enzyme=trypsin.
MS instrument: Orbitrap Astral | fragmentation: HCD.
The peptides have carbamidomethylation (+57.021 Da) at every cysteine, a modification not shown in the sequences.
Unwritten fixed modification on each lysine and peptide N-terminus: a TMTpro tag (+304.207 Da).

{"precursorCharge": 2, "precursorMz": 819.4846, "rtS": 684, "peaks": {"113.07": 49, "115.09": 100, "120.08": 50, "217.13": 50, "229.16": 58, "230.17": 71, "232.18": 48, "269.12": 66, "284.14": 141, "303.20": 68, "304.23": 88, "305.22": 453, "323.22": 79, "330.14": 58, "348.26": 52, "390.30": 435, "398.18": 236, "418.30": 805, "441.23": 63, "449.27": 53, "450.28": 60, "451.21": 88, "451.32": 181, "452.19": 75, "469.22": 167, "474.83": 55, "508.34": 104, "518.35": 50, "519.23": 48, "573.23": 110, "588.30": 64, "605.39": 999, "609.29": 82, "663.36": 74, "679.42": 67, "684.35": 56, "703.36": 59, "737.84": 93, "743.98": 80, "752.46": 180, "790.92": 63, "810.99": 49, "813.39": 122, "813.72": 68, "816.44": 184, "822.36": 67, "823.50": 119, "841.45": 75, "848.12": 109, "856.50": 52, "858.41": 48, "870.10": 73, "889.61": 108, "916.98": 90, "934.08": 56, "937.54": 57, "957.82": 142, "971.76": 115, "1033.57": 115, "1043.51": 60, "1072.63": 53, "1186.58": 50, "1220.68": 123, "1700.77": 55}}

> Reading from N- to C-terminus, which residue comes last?
It is lysine (K).

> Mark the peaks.
120.08	immonium F
284.14	int. PW
305.22	cleaved tag
390.30	a1
398.18	int. PWN
418.30	b1
451.32	y1
469.22	int. PWNA
508.34	y2
519.23	int. WNAF
605.39	y3
752.46	y4
810.99	prec-NH3 2+
823.50	y5
937.54	y6
1033.57	b6
1220.68	y8

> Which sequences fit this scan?
LPWNAFPGK 85%; IPWNAFPGK 15%
Leucine and isoleucine cannot be told apart here.

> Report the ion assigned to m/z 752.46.
For m/z 752.46, the assignment is y4: the last 4 residues (FPGK), charge 1+.

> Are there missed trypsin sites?
It has none.

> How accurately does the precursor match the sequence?
Calculation gives m/z 819.4866, hence an error of -2.4 ppm.